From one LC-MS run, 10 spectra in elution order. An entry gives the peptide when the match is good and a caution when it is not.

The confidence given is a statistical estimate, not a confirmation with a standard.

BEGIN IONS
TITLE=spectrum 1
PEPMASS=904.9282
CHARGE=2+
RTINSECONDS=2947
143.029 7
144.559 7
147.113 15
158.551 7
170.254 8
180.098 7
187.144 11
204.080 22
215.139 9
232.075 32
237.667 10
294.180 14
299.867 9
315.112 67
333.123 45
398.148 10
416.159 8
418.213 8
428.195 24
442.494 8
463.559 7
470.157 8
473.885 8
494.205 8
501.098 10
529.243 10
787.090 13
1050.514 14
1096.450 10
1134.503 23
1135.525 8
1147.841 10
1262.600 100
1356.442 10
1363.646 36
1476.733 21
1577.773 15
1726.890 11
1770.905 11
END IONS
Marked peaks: {"y1": 147.113, "int TI-CO": 187.144, "a2": 204.080, "int TI": 215.139, "b2": 232.075, "y2": 294.180, "b3-H2O": 315.112, "b3": 333.123, "b4-H2O": 428.195, "b5-H2O": 529.243, "y8": 1050.514, "y10": 1262.600, "y11": 1363.646, "y12": 1476.733, "y13": 1577.773}
Hits:
1) C[Carbamidomethyl]ATITPDENRVEEFK (99%)

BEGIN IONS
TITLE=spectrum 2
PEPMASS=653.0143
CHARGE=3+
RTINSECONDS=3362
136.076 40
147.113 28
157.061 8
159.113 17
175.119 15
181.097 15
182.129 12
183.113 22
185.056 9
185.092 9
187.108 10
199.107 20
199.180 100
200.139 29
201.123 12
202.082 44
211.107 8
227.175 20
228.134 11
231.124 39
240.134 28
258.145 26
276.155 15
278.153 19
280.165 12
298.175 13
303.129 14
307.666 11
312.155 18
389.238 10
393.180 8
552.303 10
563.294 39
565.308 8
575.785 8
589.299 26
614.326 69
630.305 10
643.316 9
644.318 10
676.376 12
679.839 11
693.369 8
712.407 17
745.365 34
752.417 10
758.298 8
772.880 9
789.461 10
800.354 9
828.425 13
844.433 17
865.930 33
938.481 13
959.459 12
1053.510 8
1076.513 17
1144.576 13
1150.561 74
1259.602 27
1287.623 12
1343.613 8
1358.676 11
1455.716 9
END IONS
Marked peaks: {"immonium Y": 136.076, "y1": 147.113, "a2": 199.180, "b2": 227.175, "y2-H2O": 258.145, "y2": 276.155, "y3": 389.238, "y4": 552.303, "y10++": 575.785, "y11++": 644.318, "y6": 752.417, "y13++": 772.880, "b7-H2O": 789.461, "y15++": 865.930, "y8": 938.481, "y9": 1053.510, "y10": 1150.561, "y11": 1287.623}
Hits:
1) IISVEKHPDADSLYLEK (99%)
Looks chimeric with: SNTPTVVDGKDVMPEVNR [z=3] - y1 175.119, b2 202.082, b3 303.129, y5 614.326, y6 745.365, y7 844.433, y8 959.459, y10 1144.576, y11 1259.602, y12 1358.676

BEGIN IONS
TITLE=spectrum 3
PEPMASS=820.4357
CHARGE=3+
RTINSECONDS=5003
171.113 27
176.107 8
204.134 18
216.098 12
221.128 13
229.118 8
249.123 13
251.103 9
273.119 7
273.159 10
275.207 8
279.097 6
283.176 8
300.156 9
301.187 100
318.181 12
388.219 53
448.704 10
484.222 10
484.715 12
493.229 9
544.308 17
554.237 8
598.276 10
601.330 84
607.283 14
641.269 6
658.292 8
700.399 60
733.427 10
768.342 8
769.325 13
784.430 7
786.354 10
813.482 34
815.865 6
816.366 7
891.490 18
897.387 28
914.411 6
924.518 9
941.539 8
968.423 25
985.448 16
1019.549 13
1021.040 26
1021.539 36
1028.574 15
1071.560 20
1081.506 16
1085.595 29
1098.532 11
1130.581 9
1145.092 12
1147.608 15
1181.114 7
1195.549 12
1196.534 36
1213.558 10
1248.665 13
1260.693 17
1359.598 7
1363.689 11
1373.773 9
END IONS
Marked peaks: {"b2": 171.113, "y2": 275.207, "b3": 318.181, "y7": 733.427, "y15++": 784.430, "y9": 891.490, "y10": 1019.549, "y20++": 1021.040, "y20++ M+1": 1021.539, "y21++": 1071.560, "y11-NH3": 1130.581, "y22++": 1145.092, "y11": 1147.608, "y12": 1260.693, "y13": 1373.773}
Hits:
1) VAFTGSTEVGHLIQQASGSSNLKK (90%)
Looks chimeric with: QGTFHSQQALDYGSQLVGGVSPGK [z=3] - y2 204.134, y3 301.187, y4 388.219, y6 544.308, y7 601.330, b6 658.292, y8 700.399, b7 786.354, y9 813.482, b8 914.411, y10 941.539, b9 985.448, y11 1028.574, y12 1085.595, b10 1098.532, b11 1213.558, y13 1248.665, y14 1363.689

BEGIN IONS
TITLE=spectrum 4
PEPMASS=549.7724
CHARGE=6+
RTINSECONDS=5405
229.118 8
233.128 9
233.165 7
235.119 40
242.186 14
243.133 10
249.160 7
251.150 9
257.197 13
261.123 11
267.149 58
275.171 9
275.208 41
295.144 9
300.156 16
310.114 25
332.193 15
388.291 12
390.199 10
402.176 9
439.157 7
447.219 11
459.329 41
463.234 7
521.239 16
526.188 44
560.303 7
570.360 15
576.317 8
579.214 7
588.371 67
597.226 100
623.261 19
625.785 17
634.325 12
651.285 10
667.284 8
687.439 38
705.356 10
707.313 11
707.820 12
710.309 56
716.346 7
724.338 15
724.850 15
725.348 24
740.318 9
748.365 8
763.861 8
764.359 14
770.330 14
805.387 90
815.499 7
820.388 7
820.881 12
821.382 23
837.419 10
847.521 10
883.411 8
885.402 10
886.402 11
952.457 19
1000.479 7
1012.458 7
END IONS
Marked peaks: {"y2-H2O": 257.197, "y2": 275.208, "int VEA": 300.156, "int HGD": 310.114, "y3": 388.291, "int FLE": 390.199, "int THY": 402.176, "int EHGD": 439.157, "y4": 459.329, "y5-H2O": 570.360, "y5": 588.371, "int PHLC[Carbamidomethyl]D": 623.261, "y6": 687.439, "b7": 710.309, "b13++": 740.318, "int PHLC[Carbamidomethyl]DF": 770.330, "y7": 815.499}
Hits:
1) LASEHGDPHLC[Carbamidomethyl]DFLETHYLNEQVEAIKK (90%)

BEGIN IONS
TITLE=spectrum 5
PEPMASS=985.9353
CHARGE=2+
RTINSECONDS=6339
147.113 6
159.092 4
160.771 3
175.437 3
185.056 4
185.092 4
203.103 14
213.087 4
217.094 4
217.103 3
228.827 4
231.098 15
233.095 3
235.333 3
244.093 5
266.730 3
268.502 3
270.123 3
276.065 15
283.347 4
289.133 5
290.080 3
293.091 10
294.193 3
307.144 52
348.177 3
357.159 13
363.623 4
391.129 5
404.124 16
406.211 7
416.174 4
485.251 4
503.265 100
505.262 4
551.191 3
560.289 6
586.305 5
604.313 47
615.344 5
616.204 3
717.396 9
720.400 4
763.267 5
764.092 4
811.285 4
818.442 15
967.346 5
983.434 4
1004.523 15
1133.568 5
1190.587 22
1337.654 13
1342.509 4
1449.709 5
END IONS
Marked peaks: {"y1": 147.113, "b2": 244.093, "b3": 391.129, "y6": 818.442}
Hits:
1) DQM[Oxidation]FVEEEEEEERKK (50%)

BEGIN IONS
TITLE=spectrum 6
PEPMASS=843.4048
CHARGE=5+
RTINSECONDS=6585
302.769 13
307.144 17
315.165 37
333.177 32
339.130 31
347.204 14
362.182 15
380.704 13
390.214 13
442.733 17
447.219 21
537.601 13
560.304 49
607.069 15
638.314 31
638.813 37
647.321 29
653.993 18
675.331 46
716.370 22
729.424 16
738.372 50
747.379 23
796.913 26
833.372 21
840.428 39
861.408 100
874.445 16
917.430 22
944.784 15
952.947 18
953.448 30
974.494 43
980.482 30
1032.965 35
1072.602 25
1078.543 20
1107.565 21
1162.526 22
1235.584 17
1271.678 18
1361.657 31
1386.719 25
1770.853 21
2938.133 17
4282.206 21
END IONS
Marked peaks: {"y3-H2O": 315.165, "y3": 333.177, "y4": 447.219, "y5": 560.304, "b12-H2O++": 638.314, "b12-NH3++": 638.813, "b12++": 647.321, "y6": 675.331, "b14-H2O++": 738.372, "b14++": 747.379, "b15++": 796.913, "b16++": 840.428, "y7": 861.408, "y17++": 917.430, "y18++": 952.947, "y18++ M+1": 953.448, "y8": 974.494, "y19++": 1032.965, "b10": 1078.543, "y12": 1361.657}
Hits:
1) TNHIGHTGFLNTVTVSPDGSLC[Carbamidomethyl]ASGGRDGQAMLWDLNEGK (90%)

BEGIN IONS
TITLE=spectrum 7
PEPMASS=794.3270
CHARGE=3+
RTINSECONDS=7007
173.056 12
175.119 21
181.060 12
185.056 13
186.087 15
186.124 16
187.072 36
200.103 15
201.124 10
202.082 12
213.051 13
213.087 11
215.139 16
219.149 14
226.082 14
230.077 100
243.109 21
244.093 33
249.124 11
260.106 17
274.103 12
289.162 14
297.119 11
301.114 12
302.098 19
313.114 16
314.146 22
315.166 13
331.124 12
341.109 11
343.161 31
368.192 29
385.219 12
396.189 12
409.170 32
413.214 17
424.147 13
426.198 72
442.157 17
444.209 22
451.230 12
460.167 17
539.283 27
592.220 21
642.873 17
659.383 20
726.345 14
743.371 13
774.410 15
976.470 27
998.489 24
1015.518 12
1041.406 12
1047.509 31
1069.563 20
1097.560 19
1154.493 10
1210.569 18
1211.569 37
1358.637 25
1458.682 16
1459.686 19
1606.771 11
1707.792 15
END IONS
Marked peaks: {"a2": 202.082, "b2-NH3": 213.051, "b2": 230.077, "y2-H2O": 244.093, "int TGD": 274.103, "y3-H2O": 301.114, "y3-NH3": 302.098, "int SEN-H2O": 313.114, "a3": 315.166, "int SEN": 331.124, "b3": 343.161, "b4-H2O": 426.198, "b4": 444.209, "b5-H2O": 539.283, "y6": 592.220, "b6-NH3": 726.345, "b6": 743.371}
Hits:
1) DNLTLWTSENQGDEGETGDGEN (60%)

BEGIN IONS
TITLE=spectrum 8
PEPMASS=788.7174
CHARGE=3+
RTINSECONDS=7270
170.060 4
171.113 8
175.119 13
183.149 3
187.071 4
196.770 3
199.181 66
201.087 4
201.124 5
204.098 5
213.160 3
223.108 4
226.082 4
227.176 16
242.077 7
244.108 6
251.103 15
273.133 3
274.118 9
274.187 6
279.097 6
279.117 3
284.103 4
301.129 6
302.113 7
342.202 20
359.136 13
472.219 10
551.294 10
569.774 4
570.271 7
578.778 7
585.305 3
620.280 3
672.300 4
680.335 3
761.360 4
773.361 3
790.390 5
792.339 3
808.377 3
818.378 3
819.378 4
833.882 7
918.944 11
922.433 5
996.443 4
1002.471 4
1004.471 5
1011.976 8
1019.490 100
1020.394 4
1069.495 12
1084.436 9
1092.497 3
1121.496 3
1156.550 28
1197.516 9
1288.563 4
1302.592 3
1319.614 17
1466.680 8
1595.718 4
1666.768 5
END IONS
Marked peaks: {"int GL": 171.113, "y1": 175.119, "a2": 199.181, "int AE": 201.087, "b2": 227.176, "int WG": 244.108, "int YH-CO": 273.133, "int DW-CO": 274.118, "y2": 274.187, "int YH": 301.129, "int DW": 302.113, "b3": 342.202, "int DWG": 359.136, "int IDWG": 472.219, "y4": 551.294, "y9-H2O++": 569.774, "y9++": 578.778, "b5": 585.305, "y5": 680.335, "y6-H2O": 790.390, "y13++": 833.882, "y15++": 918.944, "y7": 922.433, "y8-NH3": 1002.471, "y16++": 1011.976, "y8": 1019.490, "y17++": 1069.495, "y9": 1156.550, "y10-NH3": 1302.592, "y10": 1319.614, "y11": 1466.680, "y12": 1595.718, "y13": 1666.768}
Hits:
1) LIDWGLAEFYHPNQEYNVR (99%)

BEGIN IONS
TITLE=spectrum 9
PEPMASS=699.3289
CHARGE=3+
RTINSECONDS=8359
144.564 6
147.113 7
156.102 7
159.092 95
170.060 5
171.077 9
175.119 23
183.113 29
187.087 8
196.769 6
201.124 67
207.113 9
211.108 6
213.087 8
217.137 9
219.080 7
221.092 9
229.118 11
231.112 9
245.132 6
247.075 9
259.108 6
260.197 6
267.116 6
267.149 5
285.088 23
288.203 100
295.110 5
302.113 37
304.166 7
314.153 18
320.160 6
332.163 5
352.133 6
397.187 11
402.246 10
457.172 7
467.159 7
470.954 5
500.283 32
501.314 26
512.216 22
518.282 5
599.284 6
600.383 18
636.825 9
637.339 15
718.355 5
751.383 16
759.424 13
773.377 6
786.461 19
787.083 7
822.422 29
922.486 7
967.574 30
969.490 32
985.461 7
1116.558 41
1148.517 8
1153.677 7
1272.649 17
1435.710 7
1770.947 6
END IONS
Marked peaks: {"immonium W": 159.092, "y1": 175.119, "a2": 201.124, "b2-H2O": 211.108, "int PD": 213.087, "int DM-CO": 219.080, "int YG": 221.092, "b2": 229.118, "int DM": 247.075, "int MY-CO": 267.116, "y2": 288.203, "int MY": 295.110, "int WD": 302.113, "int GVF": 304.166, "int YGV": 320.160, "int MYG": 352.133, "b3-H2O": 397.187, "int DMYG": 467.159, "y4": 500.283, "b4-H2O": 512.216, "y11++": 636.825, "y5": 637.339, "y12++": 718.355, "y6": 751.383, "y7": 822.422, "y8": 969.490, "y9": 1116.558, "y11": 1272.649, "y12": 1435.710}
Hits:
1) EVWDMYGVFFANHPDLR (99%)

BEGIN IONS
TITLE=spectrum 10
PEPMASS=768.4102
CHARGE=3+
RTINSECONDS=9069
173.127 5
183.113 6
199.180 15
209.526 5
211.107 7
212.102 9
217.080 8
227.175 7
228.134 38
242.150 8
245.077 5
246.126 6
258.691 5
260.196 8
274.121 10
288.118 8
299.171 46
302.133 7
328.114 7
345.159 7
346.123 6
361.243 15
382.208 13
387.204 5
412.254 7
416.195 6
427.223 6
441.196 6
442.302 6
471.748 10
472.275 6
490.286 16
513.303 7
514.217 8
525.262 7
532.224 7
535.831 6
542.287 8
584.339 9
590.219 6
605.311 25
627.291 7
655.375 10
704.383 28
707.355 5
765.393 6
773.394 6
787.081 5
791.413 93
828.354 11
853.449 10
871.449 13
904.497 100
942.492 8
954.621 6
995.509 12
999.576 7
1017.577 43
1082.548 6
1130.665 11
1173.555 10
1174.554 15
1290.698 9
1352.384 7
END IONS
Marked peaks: {"int LI-CO": 199.180, "b2-NH3": 211.107, "int SE": 217.080, "int LI": 227.175, "b2": 228.134, "int DE": 245.077, "int C[Carbamidomethyl]L-CO": 246.126, "y2": 260.196, "int C[Carbamidomethyl]L": 274.121, "int ASE": 288.118, "b3": 299.171, "int SVD": 302.133, "int DET-H2O": 328.114, "int AC[Carbamidomethyl]L": 345.159, "int DET": 346.123, "y3": 361.243, "y7-H2O++": 387.204, "b4": 412.254, "int AAC[Carbamidomethyl]L": 416.195, "y4-H2O": 472.275, "y4": 490.286, "b5": 513.303, "b6": 584.339, "y5": 605.311, "b7": 655.375, "y6": 704.383, "y7-H2O": 773.394, "y7": 791.413, "b9-H2O": 853.449, "b9": 871.449, "y8": 904.497, "b10": 942.492, "b11-H2O": 995.509, "y9-H2O": 999.576, "y9": 1017.577, "y10": 1130.665, "b12": 1173.555, "y11": 1290.698}
Hits:
1) INALTAASEAAC[Carbamidomethyl]LILSVDETIK (99%)

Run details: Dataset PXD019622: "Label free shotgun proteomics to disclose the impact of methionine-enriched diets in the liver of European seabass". Sample organism: Dicentrarchus labrax. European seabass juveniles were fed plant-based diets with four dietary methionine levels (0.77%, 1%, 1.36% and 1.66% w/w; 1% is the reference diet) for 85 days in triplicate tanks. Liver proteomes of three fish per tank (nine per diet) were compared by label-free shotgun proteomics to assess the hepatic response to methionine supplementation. Sample conditions: material: liver; time: 85 days of feeding. Proteolytic enzyme: trypsin. Acquisition was done on Q Exactive.